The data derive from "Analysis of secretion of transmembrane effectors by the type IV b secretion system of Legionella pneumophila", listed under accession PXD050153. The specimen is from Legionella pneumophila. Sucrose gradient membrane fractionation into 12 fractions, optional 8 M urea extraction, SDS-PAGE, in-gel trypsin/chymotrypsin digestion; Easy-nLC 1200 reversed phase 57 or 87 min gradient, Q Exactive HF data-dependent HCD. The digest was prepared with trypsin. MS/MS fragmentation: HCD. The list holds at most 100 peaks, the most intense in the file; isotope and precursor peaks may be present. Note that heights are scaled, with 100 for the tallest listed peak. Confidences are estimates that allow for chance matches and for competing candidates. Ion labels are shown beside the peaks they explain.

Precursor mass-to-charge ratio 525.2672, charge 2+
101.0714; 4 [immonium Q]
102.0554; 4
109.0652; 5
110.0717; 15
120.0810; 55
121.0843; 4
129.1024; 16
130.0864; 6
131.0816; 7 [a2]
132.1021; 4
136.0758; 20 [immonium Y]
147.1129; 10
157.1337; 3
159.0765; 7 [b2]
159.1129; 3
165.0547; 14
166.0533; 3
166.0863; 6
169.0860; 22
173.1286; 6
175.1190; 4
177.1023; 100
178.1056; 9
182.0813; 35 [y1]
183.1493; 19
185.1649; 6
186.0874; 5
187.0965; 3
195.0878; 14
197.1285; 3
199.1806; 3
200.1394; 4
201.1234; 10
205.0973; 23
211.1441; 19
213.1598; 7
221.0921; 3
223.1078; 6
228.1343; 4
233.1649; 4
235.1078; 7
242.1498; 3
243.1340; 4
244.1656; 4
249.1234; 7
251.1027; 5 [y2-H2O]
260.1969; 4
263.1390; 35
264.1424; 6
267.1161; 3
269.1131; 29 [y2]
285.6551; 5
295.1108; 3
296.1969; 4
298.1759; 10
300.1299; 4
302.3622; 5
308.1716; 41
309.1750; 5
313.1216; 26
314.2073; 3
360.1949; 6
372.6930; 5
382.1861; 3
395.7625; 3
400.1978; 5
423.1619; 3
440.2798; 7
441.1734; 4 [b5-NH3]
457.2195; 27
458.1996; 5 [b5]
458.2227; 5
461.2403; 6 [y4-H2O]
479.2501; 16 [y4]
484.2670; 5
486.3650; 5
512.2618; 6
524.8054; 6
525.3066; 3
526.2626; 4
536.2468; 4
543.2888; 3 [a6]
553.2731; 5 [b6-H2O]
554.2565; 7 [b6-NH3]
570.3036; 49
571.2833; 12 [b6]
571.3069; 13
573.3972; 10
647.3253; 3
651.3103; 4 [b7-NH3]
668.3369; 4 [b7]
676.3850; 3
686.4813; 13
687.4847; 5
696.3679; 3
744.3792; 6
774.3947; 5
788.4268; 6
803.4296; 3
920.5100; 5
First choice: SAGQNIPLSY
Confidence: very strong, 99%
Next best: none
PTMs: none | Elemental formula: C46H72N12O16 | Precursor error: +0.9 ppm | Intensity explained: 17% | Cleavages seen: 6 of 9 | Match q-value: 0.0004 | Neutral mass: 1048.520 Da | Order not fixed by the main ion series: S1-A2, G3-N5